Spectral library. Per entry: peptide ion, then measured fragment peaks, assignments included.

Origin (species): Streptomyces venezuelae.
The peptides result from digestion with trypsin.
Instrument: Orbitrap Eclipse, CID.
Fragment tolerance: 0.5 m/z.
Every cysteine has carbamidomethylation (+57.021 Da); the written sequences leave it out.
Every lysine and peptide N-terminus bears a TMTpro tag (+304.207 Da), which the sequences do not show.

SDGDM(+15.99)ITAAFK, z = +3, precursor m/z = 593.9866
388.3/1
421.3/5 (y(5)++)
450.4/3
451.4/36 (y(1)+)
452.4/2 (y(1)+ iso1)
470.2/6 (b(6)++)
511.8/7 (b(7)-H2O++)
520.8/14 (b(7)++)
533.3/1
534.3/1
538.2/1
547.3/100 (b(8)-H2O++)
556.3/26 (b(8)++)
559.8/2
573.0/4
580.4/2
582.8/8 (b(9)-H2O++)
597.6/2
598.5/29 (y(2)+)
599.4/2 (y(2)+ iso1)
665.4/44 (b(10)++)
668.5/1
669.5/16 (y(3)+)
670.6/2 (y(3)+ iso1)
740.5/4 (y(4)+)
826.4/2 (b(5)+)
841.6/2 (y(5)+)
939.5/5 (b(6)+)
Match confidence: confident, 99%

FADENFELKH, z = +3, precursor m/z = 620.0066
294.6/2
305.3/2
351.2/5 (y(3)++)
384.3/1
388.3/6
406.8/1
415.8/2 (y(4)++)
441.2/2
451.5/1
452.4/2 (b(1)+)
461.4/2
489.3/3 (y(5)++)
500.9/1
514.9/8 (b(6)++)
523.5/3 (b(2)+)
529.3/1
546.5/9 (y(6)++)
562.7/2
568.3/1
570.7/3
579.3/3 (b(7)++)
587.5/1
588.5/10 (y(2)+)
599.0/1
602.0/4 (y(7)-H2O++)
604.7/8
608.3/2
610.9/13 (y(7)++)
614.1/5 (parent-H2O+++)
638.4/10 (b(3)+)
639.4/1 (b(3)+ iso1)
675.5/4
701.5/4 (y(3)+)
703.8/2
767.4/6 (b(4)+)
768.4/1 (b(4)+ iso1)
813.6/2
815.0/1
830.6/3 (y(4)+)
838.2/3
840.2/1
841.2/1
843.3/3
849.4/24
850.2/5
851.5/10
852.1/100 (b(9)++)
863.6/2
880.8/1
881.6/11 (b(5)+)
882.6/2 (b(5)+ iso1)
1028.6/2 (b(6)+)
1157.7/6 (b(7)+)
1158.6/1 (b(7)+ iso1)
1270.7/3 (b(8)+)
Match confidence: confident, 99%

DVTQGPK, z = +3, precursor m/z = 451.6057
155.1/1
212.1/2
230.2/4
232.2/1
233.2/2
274.7/91 (y(2)++)
294.3/2
301.8/10
303.3/100 (y(3)++)
305.2/3
310.7/8
319.2/1
323.3/1
358.5/11
359.7/1
365.8/30 (b(4)-H2O++)
367.3/26 (y(4)++)
372.7/2
374.8/15 (b(4)++)
381.2/2
388.3/2
394.5/7
402.7/3
403.3/90 (b(5)++)
409.1/2
417.9/3 (y(5)++)
420.0/3
425.2/2
431.2/18
434.3/7 (y(1)-NH3+)
436.9/1
439.9/20
442.5/2
443.2/1
445.6/4
519.3/6 (b(2)+)
533.1/1
547.4/3
548.4/49 (y(2)+)
549.4/4 (y(2)+ iso1)
580.4/1
587.4/1
602.4/3 (b(3)-H2O+)
604.4/2
605.5/26 (y(3)+)
606.5/3 (y(3)+ iso1)
619.4/1
620.4/20 (b(3)+)
621.3/2 (b(3)+ iso1)
632.2/2
716.5/1
747.5/2
748.5/40 (b(4)+)
749.4/4 (b(4)+ iso1)
787.5/2 (b(5)-H2O+)
804.5/2
805.6/25 (b(5)+)
806.5/4 (b(5)+ iso1)
Match confidence: confident, 99%